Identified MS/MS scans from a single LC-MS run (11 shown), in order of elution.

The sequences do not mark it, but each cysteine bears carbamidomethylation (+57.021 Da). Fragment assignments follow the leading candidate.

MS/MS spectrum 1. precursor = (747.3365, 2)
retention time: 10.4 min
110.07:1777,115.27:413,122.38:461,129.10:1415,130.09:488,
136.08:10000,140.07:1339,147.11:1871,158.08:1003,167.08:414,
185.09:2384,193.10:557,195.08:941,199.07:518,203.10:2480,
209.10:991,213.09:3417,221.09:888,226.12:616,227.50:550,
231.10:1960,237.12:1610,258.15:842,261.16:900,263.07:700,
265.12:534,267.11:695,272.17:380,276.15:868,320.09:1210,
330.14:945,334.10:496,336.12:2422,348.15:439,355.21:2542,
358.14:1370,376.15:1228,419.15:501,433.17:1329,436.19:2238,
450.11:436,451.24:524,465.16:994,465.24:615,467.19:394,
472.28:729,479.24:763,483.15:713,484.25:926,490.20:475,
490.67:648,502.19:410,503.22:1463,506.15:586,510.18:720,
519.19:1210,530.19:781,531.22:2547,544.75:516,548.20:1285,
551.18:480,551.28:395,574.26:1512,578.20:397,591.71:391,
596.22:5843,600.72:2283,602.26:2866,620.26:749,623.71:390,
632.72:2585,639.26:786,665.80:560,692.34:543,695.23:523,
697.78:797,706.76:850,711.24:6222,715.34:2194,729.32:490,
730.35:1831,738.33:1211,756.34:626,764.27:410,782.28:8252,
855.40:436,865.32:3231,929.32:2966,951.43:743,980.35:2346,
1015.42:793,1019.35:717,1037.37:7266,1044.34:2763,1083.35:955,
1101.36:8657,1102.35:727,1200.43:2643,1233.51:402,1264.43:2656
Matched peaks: 147.11 y1 +K, 261.16 y2 +N, 465.24 y4 +GF, 756.34 y7 +SGM[+15.9949], 855.40 y8 +V, 1015.42 y9 +C, 479.24 b5, 639.26 b6 +C, 738.33 b7 +V, 1233.51 b12, 130.09 y1-17, 692.34 y7-64, 129.10 a2, 715.34 precursor-64^2, 110.07 immonium H
First choice: VGQGHCVSGM[+15.9949]GFNK (probable)
Molecular formula: C61H96N20O20S2 | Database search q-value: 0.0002 | Protein match: Fibrillin-2 (FBN2, F1MTZ4) | Protein positions: 2728-2741 | Taxon: Bos taurus

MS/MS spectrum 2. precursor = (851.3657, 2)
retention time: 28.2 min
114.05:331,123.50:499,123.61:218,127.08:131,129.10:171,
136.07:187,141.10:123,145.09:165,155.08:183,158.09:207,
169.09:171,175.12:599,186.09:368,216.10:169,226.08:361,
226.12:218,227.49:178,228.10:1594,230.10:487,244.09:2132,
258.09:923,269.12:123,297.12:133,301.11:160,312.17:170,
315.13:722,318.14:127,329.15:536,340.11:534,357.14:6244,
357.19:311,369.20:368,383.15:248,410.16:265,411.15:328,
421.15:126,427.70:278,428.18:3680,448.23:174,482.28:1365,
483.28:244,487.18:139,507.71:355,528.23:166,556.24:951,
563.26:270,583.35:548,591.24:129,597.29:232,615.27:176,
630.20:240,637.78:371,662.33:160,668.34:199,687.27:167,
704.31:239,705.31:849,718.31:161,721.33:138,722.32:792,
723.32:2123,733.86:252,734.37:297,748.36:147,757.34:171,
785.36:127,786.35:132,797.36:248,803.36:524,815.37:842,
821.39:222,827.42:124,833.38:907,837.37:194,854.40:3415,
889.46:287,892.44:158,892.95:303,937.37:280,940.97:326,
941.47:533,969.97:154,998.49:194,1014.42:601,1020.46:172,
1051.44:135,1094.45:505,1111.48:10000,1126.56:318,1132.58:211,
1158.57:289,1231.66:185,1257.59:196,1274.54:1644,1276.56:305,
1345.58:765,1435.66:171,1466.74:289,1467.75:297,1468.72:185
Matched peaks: 369.20 y3 +GHR, 482.28 y4 +I, 757.34 y6 +CD, 854.40 y7 +P, 427.70 y7^2, 1014.42 y8 +C, 507.71 y8^2, 1111.48 y9 +P, 556.24 y9^2, 1274.54 y10 +Y, 637.78 y10^2, 1345.58 y11 +A, 228.10 b2 +[+42.0106]-AN, 357.14 b3 +E, 428.18 b4 +A, 591.24 b5 +Y, 837.37 y7-17, 1094.45 y9-17, 340.11 b3-17, 410.16 b4-18, 411.15 b4-17, 329.15 a3, 226.08 internal NE-18, 230.10 internal PC-28, 244.09 internal NE, 258.09 internal PC, 315.13 internal NEA, 630.20 internal PCPCD
First choice: [+42.0106]-ANEAYPCPCDIGHR (confident)
Molecular formula: C70H104N22O24S2 | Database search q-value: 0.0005 | Protein match: Carboxymethylenebutenolidase homolog (CMBL, F1N2I5) | Protein positions: 2-15 | Taxon: Bos taurus

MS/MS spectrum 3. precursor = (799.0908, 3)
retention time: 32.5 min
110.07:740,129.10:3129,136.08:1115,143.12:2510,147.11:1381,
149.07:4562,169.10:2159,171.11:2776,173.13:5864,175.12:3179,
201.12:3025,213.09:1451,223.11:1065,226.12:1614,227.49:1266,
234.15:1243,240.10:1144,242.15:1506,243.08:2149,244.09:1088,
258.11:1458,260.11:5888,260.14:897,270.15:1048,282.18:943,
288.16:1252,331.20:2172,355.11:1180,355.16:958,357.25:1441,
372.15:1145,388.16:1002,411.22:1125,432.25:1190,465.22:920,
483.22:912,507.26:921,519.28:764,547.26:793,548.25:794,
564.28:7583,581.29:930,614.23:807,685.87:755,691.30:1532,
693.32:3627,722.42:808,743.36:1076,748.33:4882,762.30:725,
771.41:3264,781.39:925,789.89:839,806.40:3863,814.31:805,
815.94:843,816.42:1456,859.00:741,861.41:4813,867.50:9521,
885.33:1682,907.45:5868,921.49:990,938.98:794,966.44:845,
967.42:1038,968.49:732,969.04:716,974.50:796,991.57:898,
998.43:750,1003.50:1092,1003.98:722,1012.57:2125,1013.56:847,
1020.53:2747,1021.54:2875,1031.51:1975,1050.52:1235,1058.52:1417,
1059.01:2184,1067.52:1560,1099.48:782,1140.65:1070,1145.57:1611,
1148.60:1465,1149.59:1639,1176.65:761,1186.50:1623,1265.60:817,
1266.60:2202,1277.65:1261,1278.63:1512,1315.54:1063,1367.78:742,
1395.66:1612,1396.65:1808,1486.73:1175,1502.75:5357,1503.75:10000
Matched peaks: 147.11 y1 +K, 234.15 y2 +S, 331.20 y3 +P, 432.25 y4 +T, 519.28 y5 +S, 260.14 y5^2, 1012.57 y10, 1367.78 y13 +NIK, 867.50 y17^2, 171.11 b2 +GI, 242.15 b3 +A, 547.26 b6 +SMS, 129.10 y1-18, 143.12 a2
First choice: GIASMSDPPTANIKPTPVVSTPSK (confident)
Molecular formula: C104H175N27O35S | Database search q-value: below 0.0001 | Protein match: Nucleoprotein TPR (TPR, A0AAA9T4R9) | Protein positions: 1731-1754 | Taxon: Bos taurus
Probable co-eluting peptide: MQQENMKPQEQLTLEPYER (3+, m/z 798.04): 175.12 y1, 260.11 b2, 388.16 b3, 564.28 y4, 693.32 y5, 806.40 y6, 907.45 y7, 1020.53 y8, 1148.60 y9, 1277.65 y10, 1502.75 y12

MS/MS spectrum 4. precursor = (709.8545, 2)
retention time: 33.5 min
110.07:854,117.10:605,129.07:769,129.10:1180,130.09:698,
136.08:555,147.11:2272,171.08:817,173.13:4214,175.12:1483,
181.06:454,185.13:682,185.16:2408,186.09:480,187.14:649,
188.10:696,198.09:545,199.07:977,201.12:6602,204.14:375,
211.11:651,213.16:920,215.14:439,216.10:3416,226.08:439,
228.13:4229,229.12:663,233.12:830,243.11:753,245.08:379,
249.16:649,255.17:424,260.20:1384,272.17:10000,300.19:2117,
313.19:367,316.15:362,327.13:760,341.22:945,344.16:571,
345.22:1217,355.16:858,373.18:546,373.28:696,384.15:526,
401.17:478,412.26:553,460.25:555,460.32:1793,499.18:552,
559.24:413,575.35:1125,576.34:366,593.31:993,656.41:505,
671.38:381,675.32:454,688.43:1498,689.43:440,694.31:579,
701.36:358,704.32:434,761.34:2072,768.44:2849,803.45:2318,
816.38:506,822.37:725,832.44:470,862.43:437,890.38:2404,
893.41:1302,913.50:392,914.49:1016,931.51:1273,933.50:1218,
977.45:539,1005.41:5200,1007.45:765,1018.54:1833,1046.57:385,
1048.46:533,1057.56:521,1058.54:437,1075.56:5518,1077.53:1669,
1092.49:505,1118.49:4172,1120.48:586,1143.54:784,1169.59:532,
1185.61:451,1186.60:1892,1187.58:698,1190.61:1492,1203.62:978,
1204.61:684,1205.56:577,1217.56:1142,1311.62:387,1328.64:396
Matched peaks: 147.11 y1 +K, 260.20 y2 +I, 373.28 y3 +L, 460.32 y4 +S, 575.35 y5 +D, 688.43 y6 +L, 803.45 y7 +D, 931.51 y8 +Q, 1018.54 y9 +S, 1075.56 y10 +G, 1203.62 y11 +Q, 216.10 b2 +TN, 344.16 b3 +Q, 401.17 b4 +G, 129.10 y1-18, 130.09 y1-17, 913.50 y8-18, 914.49 y8-17, 1057.56 y10-18, 1058.54 y10-17, 1185.61 y11-18, 1186.60 y11-17, 593.31 y11-18^2, 198.09 b2-18, 199.07 b2-17, 327.13 b3-17, 384.15 b4-17, 188.10 a2, 316.15 internal LDS
First choice: TNQGSQDLDSLIK (probable)
Molecular formula: C58H99N17O24 | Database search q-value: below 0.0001 | Protein match: Sciellin (SCEL, A0A3Q1LGF4) | Protein positions: 443-455 | Taxon: Bos taurus

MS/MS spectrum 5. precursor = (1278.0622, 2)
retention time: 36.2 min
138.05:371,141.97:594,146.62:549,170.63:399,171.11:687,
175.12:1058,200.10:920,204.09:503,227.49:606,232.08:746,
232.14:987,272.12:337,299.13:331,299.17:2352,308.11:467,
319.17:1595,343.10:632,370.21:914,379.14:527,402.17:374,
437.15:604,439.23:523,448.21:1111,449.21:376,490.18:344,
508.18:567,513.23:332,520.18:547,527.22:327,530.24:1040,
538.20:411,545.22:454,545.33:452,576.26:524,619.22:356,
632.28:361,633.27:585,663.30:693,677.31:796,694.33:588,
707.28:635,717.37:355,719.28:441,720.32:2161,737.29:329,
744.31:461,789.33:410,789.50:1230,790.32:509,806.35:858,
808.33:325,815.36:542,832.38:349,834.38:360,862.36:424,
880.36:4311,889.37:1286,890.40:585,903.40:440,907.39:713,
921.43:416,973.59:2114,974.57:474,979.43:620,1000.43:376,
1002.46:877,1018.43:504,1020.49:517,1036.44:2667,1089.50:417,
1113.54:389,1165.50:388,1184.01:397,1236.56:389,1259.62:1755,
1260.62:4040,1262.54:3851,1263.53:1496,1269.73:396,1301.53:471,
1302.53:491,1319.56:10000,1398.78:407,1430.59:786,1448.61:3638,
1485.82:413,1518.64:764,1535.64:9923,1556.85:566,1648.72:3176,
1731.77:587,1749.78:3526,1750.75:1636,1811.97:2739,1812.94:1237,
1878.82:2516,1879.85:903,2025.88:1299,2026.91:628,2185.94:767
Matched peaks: 175.12 y1 +R, 232.14 y2 +G, 319.17 y3 +S, 448.21 y4 +E, 576.26 y5 +Q, 663.30 y6 +S, 720.32 y7 +G, 880.36 y8 +C, 979.43 y9 +V, 1036.44 y10 +G, 1165.50 y11 +E, 1262.54 y12 +P, 1319.56 y13 +G, 1448.61 y14 +E, 1535.64 y15 +S, 1648.72 y16 +L, 1749.78 y17 +T, 1878.82 y18 +E, 2025.88 y19 +F, 2185.94 y20 +C, 171.11 b2 +VA, 299.17 b3 +Q, 370.21 b4 +A, 530.24 b5 +C, 677.31 b6 +F, 806.35 b7 +E, 907.39 b8 +T, 1020.49 b9 +L, 1236.56 b11 +SE, 862.36 y8-18, 1018.43 y10-18, 1301.53 y13-18, 1302.53 y13-17, 1430.59 y14-18, 1518.64 y15-17, 1731.77 y17-18, 1184.01 y22-18^2, 789.33 b7-17, 889.37 b8-18, 1002.46 b9-18, 1089.50 b10-18, 200.10 internal AQ, 232.08 internal AC, 308.11 internal CF, 379.14 internal ACF, 437.15 internal CFE, 508.18 internal ACFE
First choice: VAQACFETLSEGPEGVCGSQESGR (confident)
Molecular formula: C103H163N31O41S2 | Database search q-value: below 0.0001 | Protein match: Cornulin (CRNN, A0A3Q1M0A1) | Protein positions: 81-104 | Taxon: Bos taurus

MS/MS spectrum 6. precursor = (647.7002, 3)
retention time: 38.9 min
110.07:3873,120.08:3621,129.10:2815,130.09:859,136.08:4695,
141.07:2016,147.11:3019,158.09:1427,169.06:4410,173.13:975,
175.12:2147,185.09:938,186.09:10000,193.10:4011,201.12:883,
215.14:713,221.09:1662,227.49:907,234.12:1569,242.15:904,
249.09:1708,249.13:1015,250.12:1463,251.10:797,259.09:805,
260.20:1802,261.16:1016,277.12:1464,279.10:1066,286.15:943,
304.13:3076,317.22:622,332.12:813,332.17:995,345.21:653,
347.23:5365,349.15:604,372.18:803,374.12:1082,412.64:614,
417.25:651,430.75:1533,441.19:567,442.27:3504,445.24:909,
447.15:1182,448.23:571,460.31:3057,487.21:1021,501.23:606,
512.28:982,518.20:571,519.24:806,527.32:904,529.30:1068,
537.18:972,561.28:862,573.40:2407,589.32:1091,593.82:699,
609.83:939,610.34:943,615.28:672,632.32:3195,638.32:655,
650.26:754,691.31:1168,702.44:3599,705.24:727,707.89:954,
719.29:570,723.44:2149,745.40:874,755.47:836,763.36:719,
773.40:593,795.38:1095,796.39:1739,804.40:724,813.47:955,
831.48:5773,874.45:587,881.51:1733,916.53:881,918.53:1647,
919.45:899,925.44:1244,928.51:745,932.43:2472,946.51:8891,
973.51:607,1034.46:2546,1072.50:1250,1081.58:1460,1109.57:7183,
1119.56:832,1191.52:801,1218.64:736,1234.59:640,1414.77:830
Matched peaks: 147.11 y1 +K, 345.21 y3 +PT, 442.27 y4 +P, 529.30 y5 +S, 755.47 y7 +LI, 918.53 y8 +Y, 1081.58 y9 +Y, 1218.64 y10 +H, 609.83 y10^2, 1414.77 y12 +PV, 707.89 y12^2, 527.32 b5, 723.44 b7 +PV, 430.75 b8^2 +H, 512.28 b9^2 +Y, 593.82 b10^2 +Y, 129.10 y1-18, 130.09 y1-17, 110.07 immonium H, 136.08 immonium Y, 610.34 y10^2 M+1
First choice: KADVIPVHYYLISPPTK (confident)
Molecular formula: C93H145N21O24 | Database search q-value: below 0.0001 | Protein match: Tripeptidyl-peptidase 2 (TPP2, A5PK39) | Protein positions: 983-999 | Taxon: Bos taurus
Probable co-eluting peptide: ANYDEEIISLK (2+, m/z 647.83): 186.09 b2, 260.20 y2, 347.23 y3, 349.15 b3, 460.31 y4, 573.40 y5, 702.44 y6, 831.48 y7, 946.51 y8, 1109.57 y9

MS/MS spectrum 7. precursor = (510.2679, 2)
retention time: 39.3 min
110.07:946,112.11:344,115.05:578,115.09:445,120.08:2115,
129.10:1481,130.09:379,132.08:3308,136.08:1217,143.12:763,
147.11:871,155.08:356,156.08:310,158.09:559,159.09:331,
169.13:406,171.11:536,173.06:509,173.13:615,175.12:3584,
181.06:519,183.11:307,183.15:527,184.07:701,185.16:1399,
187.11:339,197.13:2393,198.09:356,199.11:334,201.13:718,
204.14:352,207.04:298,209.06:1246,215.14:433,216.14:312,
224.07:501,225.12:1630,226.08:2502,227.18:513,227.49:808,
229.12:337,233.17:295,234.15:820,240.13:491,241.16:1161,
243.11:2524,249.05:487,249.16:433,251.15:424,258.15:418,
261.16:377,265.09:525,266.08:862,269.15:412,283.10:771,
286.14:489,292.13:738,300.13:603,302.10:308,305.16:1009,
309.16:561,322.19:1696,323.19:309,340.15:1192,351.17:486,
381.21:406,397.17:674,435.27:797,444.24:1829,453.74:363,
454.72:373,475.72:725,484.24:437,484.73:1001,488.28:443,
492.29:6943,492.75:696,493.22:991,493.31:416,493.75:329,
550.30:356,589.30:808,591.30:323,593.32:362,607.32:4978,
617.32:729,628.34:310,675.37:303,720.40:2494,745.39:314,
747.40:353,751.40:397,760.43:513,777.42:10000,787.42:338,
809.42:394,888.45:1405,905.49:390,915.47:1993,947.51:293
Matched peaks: 175.12 y1 +R, 322.19 y2 +F, 435.27 y3 +L, 492.29 y4 +G, 607.32 y5 +D, 720.40 y6 +L, 777.42 y7 +G, 905.49 y8 +Q, 243.11 b2 +NQ, 300.13 b3 +G, 158.09 y1-17, 305.16 y2-17, 589.30 y5-18, 888.45 y8-17, 444.24 y8-18^2, 226.08 b2-17, 283.10 b3-17, 143.12 internal GL-28, 171.11 internal GL, 173.06 internal DG, 201.13 internal LD-28, 229.12 internal LD, 261.16 internal LF, 120.08 immonium F
First choice: NQGLDGLFR (confident)
Molecular formula: C44H70N14O14 | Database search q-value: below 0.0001 | Protein match: Sciellin (SCEL, A0A3Q1LGF4) | Protein positions: 267-275 | Taxon: Bos taurus

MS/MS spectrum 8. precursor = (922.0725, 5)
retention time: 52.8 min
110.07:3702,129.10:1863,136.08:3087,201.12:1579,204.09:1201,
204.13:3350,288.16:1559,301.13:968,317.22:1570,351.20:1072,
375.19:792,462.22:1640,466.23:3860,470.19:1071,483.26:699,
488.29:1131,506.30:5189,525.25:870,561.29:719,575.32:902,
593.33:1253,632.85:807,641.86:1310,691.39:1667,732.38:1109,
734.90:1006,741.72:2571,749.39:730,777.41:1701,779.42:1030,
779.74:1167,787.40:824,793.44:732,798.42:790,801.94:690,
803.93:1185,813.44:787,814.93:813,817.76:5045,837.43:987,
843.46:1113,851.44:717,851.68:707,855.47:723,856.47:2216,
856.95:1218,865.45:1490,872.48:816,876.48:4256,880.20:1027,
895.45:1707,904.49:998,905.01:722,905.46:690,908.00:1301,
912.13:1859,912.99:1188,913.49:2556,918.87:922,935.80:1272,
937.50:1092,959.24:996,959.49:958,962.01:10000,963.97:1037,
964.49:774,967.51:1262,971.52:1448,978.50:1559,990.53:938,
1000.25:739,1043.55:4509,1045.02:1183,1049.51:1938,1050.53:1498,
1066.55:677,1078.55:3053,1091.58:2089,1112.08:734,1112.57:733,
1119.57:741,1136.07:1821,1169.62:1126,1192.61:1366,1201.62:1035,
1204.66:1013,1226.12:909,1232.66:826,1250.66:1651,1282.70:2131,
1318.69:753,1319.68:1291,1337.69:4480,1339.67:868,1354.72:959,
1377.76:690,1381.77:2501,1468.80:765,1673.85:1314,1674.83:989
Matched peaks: 204.13 y2 +GK, 317.22 y3 +I, 843.46 y7, 990.53 y8 +F, 1091.58 y9 +T, 1204.66 y10 +I, 1673.85 y14, 837.43 y14^2, 1078.55 y19^2, 1136.07 y20^2 +D, 1192.61 y21^2 +I, 895.45 y23^3 +YH, 798.42 b14^2, 904.49 b16^2 +LV, 962.01 b17^2 +D, 1043.55 b18^2 +Y, 1112.08 b19^2 +H, 741.72 b19^3, 779.42 b20^3 +I, 1226.12 b21^2 +D, 817.76 b21^3, 912.13 b24^3 +PAD, 935.80 b25^3 +A, 978.50 b26^3 +K, 129.10 y1-18, 470.19 internal PDQE, 483.26 internal PADAK, 110.07 immonium H, 136.08 immonium Y
First choice: RLSGILECGRPQEVLVDYHIDPADAKPDQEITFSYYLIGK (probable)
Molecular formula: C207H321N53O64S | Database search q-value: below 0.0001 | Protein match: Alpha-2-macroglobulin like 1 (A2ML1, F1MB32) | Protein positions: 458-497 | Taxon: Bos taurus

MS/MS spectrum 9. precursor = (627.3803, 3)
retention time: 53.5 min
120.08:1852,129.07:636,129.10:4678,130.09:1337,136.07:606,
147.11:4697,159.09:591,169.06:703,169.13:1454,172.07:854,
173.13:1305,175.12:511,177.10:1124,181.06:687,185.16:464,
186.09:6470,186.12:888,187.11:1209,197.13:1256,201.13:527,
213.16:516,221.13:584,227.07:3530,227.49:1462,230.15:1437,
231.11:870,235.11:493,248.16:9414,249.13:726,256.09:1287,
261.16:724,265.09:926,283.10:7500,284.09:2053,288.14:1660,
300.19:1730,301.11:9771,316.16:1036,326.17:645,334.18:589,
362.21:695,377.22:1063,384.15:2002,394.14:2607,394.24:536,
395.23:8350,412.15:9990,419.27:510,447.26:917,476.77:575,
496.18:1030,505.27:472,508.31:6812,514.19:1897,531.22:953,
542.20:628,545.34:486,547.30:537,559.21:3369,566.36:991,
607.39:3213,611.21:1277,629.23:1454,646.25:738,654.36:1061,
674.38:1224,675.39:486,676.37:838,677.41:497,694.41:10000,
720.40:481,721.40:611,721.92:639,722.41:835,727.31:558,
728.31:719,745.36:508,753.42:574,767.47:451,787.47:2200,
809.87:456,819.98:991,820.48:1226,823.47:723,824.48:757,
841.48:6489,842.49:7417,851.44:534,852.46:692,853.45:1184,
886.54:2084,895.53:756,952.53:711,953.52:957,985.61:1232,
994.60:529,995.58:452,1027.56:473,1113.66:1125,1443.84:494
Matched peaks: 147.11 y1 +K, 545.34 y4 +ELR, 787.47 y6 +LE, 394.24 y6^2, 886.54 y7 +V, 985.61 y8 +V, 1113.66 y9 +Q, 721.92 y12^2 +ESI, 819.98 y14^2 +PV, 767.47 b7, 895.53 b8 +Q, 994.60 b9 +V, 129.10 y1-18, 130.09 y1-17, 820.48 y14^2 M+1
First choice: KLPVESIQVVLEELRK (probable)
Molecular formula: C85H150N22O25 | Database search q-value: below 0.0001 | Protein match: Vacuolar protein-sorting-associated protein 25 (VPS25, Q5E9A6) | Protein positions: 68-83 | Taxon: Bos taurus

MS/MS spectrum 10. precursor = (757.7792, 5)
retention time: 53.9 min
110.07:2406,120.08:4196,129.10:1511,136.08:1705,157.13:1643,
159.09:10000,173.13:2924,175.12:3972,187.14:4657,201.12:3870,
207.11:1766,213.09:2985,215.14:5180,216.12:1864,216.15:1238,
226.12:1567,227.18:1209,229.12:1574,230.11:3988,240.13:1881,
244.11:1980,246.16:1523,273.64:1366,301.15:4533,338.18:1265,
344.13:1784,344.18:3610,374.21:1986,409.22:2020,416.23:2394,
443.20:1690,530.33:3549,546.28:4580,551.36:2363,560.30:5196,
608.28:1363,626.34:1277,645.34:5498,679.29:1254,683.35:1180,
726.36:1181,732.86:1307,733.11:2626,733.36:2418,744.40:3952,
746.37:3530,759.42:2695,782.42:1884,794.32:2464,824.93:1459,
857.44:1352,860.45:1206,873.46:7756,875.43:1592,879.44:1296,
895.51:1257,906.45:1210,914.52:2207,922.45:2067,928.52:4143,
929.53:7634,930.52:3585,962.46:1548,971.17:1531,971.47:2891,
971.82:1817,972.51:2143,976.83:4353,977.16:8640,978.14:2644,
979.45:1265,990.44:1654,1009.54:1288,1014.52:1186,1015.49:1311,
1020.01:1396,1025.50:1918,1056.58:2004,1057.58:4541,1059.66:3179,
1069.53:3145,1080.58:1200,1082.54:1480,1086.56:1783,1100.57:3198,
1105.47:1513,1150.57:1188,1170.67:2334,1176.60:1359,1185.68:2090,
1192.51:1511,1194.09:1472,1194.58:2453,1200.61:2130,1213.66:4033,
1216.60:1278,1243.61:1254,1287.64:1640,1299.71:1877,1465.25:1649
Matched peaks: 175.12 y1 +R, 338.18 y2 +Y, 409.22 y3 +A, 546.28 y4 +H, 273.64 y4^2, 645.34 y5 +V, 744.40 y6 +V, 873.46 y7 +E, 972.51 y8 +V, 1086.56 y9 +N, 1200.61 y10 +N, 1025.50 y17^2, 1150.57 y19^2 +HL, 1194.09 y20^2 +S, 1243.61 y21^2 +V, 1014.52 y26^3, 1176.60 y30^3, 201.12 b2 +IS, 857.44 b8, 1069.53 b10 +PD, 971.47 b26^3, 240.13 b3-18, 726.36 b7-18, 173.13 a2, 301.15 internal TQA, 344.13 internal PDM, 443.20 internal PDMV, 110.07 immonium H, 120.08 immonium F, 136.08 immonium Y, 159.09 immonium W, 1194.58 y20^2 M+1
First choice: ISGWTQALPDMVVSHLFGKEEMQNNVEVVHAYR (confident)
Molecular formula: C168H258N46O50S2 | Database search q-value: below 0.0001 | Protein match: Protein NDRG1 (NDRG1, Q3SYX0) | Protein positions: 180-212 | Taxon: Bos taurus

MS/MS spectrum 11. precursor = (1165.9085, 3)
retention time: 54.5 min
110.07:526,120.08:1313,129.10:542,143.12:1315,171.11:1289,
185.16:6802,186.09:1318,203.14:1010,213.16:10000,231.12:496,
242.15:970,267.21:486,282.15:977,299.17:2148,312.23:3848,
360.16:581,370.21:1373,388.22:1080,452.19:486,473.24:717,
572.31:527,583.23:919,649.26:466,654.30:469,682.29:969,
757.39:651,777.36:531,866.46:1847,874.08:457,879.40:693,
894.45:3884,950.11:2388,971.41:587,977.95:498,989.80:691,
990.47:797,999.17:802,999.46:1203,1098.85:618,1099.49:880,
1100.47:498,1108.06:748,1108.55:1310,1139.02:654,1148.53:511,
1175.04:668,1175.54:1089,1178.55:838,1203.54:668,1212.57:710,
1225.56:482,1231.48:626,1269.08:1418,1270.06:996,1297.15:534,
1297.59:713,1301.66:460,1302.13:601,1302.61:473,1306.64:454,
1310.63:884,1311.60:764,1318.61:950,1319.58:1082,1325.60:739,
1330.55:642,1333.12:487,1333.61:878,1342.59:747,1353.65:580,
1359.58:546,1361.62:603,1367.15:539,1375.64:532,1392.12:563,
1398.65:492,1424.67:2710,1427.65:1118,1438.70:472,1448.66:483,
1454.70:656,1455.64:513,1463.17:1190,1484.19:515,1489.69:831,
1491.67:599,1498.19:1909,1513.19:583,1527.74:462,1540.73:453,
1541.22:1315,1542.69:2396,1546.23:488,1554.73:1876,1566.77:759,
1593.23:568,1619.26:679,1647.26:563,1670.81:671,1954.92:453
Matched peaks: 203.14 y2 +LA, 388.22 y4 +QG, 1301.66 y22^2, 1398.65 y24^2 +GH, 213.16 b2 +VL, 312.23 b3 +V, 572.31 b5 +ME, 757.39 b8 +GAG, 894.45 b9 +H, 1542.69 b14, 1670.81 b15 +K, 1175.04 b20^2, 1225.56 b21^2 +T, 1310.63 b23^2 +GL, 1367.15 b24^2 +L, 1424.67 b25^2 +D, 1498.19 b26^2 +F, 1554.73 b27^2 +L, 1647.26 b29^2 +QG, 242.15 y3-18, 370.21 y4-18, 1489.69 b26-17^2, 1546.23 b27-17^2, 185.16 a2, 866.46 a9, 143.12 internal GL-28, 171.11 internal GL, 186.09 internal QG, 231.12 internal VM, 299.17 internal LQG, 360.16 internal VME, 473.24 internal LVME, 649.26 internal PCYLD, 777.36 internal PCYLDK, 110.07 immonium H, 120.08 immonium F, 1175.54 b20^2 M+1
First choice: VLVMEGAGHPCYLDKPEEWHTGLLDFLQGLA (confident)
Molecular formula: C159H239N39O46S2 | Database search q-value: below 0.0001 | Protein match: Putative protein-lysine deacylase ABHD14B (ABHD14B, A7YY28) | Protein positions: 180-210 | Taxon: Bos taurus

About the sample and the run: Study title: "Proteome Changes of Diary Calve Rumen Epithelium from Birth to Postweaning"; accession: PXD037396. Source organism: Bos taurus. Recorded for this sample: strain: Holstein; material: rumen epithelium. The protease used was trypsin. Data were collected with HCD fragmentation on Q Exactive HF.